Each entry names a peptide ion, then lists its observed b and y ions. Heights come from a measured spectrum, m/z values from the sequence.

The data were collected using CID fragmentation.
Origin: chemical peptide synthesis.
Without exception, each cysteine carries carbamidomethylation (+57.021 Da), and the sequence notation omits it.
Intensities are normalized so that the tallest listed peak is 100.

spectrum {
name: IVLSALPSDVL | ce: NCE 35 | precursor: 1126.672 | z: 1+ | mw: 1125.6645
# Ion m/z, abundance, annotation
326.24, 1, b3
484.31, 17, b5
530.28, 86, y5
597.40, 42, b6
643.37, 25, y6
694.45, 2, b7
714.40, 4, y7
781.48, 5, b8
801.44, 8, y8
896.51, 27, b9
914.52, 22, y9
995.58, 100, b10
1013.59, 3, y10
}

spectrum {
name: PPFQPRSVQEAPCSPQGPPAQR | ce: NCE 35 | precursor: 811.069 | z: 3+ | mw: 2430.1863
# Ion m/z, abundance, annotation
303.18, 3, y2
342.18, 6, b3
374.21, 3, y3
405.72, 2, b7(2+)
425.73, 13, y8(2+)
455.25, 3, b8(2+)
469.25, 7, y9(2+)
470.24, 15, b4
471.27, 8, y4
519.28, 14, b9(2+)
549.26, 3, y10(2+)
567.29, 2, b5
568.32, 43, y5
583.80, 69, b10(2+)
597.79, 83, y11(2+)
619.32, 95, b11(2+)
625.34, 56, y6
633.31, 12, y12(2+)
667.85, 12, b12(2+)
697.83, 8, y13(2+)
723.39, 2, b6
747.86, 31, b13(2+)
753.40, 14, y7
761.86, 1, y14(2+)
791.38, 42, b14(2+)
839.90, 3, b15(2+)
850.45, 100, y8
903.93, 22, b16(2+)
909.49, 4, b8
932.44, 20, b17(2+)
937.48, 45, y9
980.97, 1, b18(2+)
981.48, 56, y18(2+)
1029.50, 2, b19(2+)
1037.55, 13, b9
1045.51, 14, y19(2+)
1065.02, 7, b20(2+)
1097.52, 15, y10
1119.05, 43, y20(2+)
1129.04, 10, b21(2+)
1166.60, 16, b10
1167.57, 89, y21(2+)
1194.57, 100, y11
1237.63, 61, b11
1265.61, 18, y12
1394.65, 5, y13
1494.72, 1, b13
1581.75, 3, b14
}

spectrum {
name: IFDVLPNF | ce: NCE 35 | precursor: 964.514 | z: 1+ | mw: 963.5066
# Ion m/z, abundance, annotation
376.19, 11, b3
377.18, 100, y3
475.26, 30, b4
490.27, 21, y4
588.34, 92, b5
589.33, 4, y5
685.39, 5, b6
704.36, 4, y6
799.43, 21, b7
851.43, 1, y7
}

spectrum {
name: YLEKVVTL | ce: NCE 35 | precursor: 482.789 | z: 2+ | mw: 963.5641
# Ion m/z, abundance, annotation
233.15, 25, y2
277.15, 37, b2
332.22, 3, y3
401.26, 1, y7(2+)
406.20, 6, b3
417.24, 12, b7(2+)
431.29, 1, y4
534.29, 2, b4
559.38, 12, y5
633.36, 6, b5
688.42, 100, y6
732.43, 41, b6
801.51, 6, y7
833.48, 30, b7
}

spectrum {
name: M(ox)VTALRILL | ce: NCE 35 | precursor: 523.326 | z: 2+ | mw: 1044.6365
# Ion m/z, abundance, annotation
245.19, 6, y2
247.11, 15, b2
344.69, 2, b6(2+)
348.16, 7, b3
358.27, 3, y3
400.27, 2, y7(2+)
401.24, 33, b7(2+)
419.20, 5, b4
449.81, 3, y8(2+)
457.78, 100, b8(2+)
514.37, 45, y4
532.28, 3, b5
627.46, 12, y5
688.38, 8, b6
698.49, 14, y6
799.54, 47, y7
801.47, 27, b7
898.61, 2, y8
914.55, 11, b8
}

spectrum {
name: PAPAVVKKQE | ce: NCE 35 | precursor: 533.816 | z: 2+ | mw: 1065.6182
# Ion m/z, abundance, annotation
169.10, 2, b2
276.12, 1, y2
337.19, 1, b4
404.21, 3, y3
436.26, 3, b5
449.77, 100, y8(2+)
460.29, 5, b9(2+)
485.29, 7, y9(2+)
631.38, 6, y5
663.42, 2, b7
730.45, 4, y6
791.51, 2, b8
801.48, 2, y7
898.54, 9, y8
}

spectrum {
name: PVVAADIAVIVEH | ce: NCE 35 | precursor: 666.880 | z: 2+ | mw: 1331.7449
# Ion m/z, abundance, annotation
197.13, 12, b2
285.12, 8, y2
296.20, 27, b3
367.23, 23, b4
384.19, 27, y3
438.27, 21, b5
483.77, 2, y9(2+)
497.27, 37, y4
553.30, 42, b6
568.82, 33, y11(2+)
596.34, 41, y5
618.35, 7, y12(2+)
737.42, 28, b8
780.46, 26, y7
836.49, 30, b9
895.49, 61, y8
949.57, 23, b10
966.53, 71, y9
1037.56, 76, y10
1048.64, 7, b11
1136.63, 100, y11
1177.68, 8, b12
1235.70, 4, y12
}